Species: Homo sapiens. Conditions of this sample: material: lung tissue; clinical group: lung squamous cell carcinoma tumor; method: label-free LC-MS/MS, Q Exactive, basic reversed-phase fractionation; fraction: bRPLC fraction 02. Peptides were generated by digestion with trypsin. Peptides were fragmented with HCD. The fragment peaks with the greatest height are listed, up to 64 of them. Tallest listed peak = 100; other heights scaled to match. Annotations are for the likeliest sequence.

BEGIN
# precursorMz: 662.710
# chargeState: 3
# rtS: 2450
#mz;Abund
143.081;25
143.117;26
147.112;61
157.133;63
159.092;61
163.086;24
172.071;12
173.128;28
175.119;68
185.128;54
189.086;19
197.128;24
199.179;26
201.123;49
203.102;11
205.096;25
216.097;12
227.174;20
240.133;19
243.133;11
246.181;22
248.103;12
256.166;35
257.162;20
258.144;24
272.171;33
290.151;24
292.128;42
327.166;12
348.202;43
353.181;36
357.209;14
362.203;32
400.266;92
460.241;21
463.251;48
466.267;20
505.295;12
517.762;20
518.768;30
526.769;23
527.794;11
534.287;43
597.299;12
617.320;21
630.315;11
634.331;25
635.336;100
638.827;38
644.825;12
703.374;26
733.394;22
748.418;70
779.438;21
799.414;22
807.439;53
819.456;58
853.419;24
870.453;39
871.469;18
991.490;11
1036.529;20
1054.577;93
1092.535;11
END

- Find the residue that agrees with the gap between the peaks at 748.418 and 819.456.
  Delta = 71.038; match: alanine (A) (residue mass 71.037).

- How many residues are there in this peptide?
  The peptide is 19 residues long.

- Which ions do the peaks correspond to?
  y1 (147.112) | y3 (362.203) | y4 (463.251) | y5 (534.287) | y6 (635.336) | y7 (748.418) | y8 (819.456) | b2 (185.128) | b3 (256.166) | b10 (1054.577) | b10++ (527.794) | y2-H2O (257.162) | y2-NH3 (258.144) | y6-H2O (617.320) | a2 (157.133)

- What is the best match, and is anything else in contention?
  LAALKLEAEDIALTATSQK - secure, 99%

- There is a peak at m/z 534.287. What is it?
  m/z 534.287 is identified as y5, representing the last 5 residues (ATSQK), charge 1+.

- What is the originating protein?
  Gamma-parvin (PARVG, Q9HBI0), residues 85 to 103.

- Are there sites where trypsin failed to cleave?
  No cut occurred after K5, so the count is 1.

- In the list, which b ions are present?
  b2, b3 and b10.